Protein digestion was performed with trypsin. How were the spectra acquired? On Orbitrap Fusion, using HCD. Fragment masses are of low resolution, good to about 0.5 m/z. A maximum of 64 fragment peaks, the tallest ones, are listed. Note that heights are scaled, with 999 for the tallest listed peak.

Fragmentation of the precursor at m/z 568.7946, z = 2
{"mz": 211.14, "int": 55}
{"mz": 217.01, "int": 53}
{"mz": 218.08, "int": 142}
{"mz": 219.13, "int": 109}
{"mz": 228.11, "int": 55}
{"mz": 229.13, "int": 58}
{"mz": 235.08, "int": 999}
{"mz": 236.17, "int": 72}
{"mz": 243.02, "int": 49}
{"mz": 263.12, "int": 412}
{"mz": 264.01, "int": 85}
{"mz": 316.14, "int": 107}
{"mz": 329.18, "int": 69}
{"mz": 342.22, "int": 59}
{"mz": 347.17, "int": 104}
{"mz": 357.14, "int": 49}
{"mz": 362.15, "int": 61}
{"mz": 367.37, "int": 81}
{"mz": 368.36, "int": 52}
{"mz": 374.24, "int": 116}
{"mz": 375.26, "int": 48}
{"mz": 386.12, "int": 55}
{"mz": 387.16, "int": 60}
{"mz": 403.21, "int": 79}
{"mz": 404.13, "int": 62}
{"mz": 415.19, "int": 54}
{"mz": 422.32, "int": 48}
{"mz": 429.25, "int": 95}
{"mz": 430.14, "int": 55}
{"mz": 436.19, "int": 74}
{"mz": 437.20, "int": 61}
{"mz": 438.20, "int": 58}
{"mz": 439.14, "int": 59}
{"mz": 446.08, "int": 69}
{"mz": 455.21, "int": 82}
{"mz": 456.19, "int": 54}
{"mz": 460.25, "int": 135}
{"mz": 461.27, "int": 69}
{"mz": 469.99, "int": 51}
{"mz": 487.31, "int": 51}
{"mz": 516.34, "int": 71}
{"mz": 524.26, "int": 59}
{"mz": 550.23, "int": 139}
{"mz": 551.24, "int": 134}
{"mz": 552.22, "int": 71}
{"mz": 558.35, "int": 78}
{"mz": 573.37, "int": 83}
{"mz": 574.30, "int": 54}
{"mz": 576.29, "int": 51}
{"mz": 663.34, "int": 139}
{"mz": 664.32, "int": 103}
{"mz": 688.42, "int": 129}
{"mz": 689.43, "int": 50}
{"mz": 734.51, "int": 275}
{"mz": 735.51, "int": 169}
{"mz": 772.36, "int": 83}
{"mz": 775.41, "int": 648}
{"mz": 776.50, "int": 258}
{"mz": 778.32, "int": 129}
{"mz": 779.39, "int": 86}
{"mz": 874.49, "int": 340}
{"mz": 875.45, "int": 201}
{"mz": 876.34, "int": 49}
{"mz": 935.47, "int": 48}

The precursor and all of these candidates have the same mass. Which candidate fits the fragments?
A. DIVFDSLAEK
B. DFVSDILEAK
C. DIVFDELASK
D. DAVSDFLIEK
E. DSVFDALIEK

B (DFVSDILEAK). Matched b and y ions by option: 4 for A, 10 for B, 2 for C, 0 for D and 2 for E.

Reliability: 0.99
Assigned peaks:
- 218.08: y2
- 347.17: y3
- 460.25: y4
- 573.37: y5
- 688.42: y6
- 775.41: y7
- 874.49: y8
- 263.12: b2
- 362.15: b3
- 329.18: y3-H2O
- 772.36: b7-H2O
- 235.08: a2
- 689.43: y6 13C
- 776.50: y7 13C
- 875.45: y8 13C